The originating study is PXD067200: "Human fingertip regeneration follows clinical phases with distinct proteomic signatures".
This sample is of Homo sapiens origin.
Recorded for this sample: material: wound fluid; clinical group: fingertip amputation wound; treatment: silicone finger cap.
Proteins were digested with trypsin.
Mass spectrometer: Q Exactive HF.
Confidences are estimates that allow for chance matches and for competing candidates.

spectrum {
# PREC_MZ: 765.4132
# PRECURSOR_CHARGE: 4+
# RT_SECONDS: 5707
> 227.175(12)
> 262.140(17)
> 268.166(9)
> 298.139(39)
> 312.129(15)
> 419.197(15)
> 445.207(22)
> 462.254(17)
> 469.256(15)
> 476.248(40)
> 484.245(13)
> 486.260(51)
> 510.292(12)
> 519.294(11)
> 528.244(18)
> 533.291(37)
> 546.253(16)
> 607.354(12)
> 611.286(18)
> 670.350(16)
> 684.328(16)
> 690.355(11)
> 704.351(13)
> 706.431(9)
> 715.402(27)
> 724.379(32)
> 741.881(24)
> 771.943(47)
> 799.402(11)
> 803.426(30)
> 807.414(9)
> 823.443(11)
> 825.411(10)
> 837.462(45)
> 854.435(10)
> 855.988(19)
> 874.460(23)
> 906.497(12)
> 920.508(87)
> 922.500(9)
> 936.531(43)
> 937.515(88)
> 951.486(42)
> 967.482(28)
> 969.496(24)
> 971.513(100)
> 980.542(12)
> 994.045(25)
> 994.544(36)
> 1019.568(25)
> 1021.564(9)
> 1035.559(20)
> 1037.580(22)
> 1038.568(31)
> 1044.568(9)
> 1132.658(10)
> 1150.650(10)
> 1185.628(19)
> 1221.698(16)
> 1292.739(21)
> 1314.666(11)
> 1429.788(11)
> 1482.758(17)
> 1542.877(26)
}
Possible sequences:
- EEPGFLTGLKIPAPWAAGK(cm)TVETVHPVR (very low, 35%)
- anything else (moderate, 65%)
Observed mass: 3057.624 Da
Peak labels:
ion	m/z
y_7	837.46
y_8	936.53
y_18++ isotope	994.54
y_9-H2O	1019.57
y_18++	994.05
y_9	1037.58
y_9-H2O++	510.29
y_9++	519.29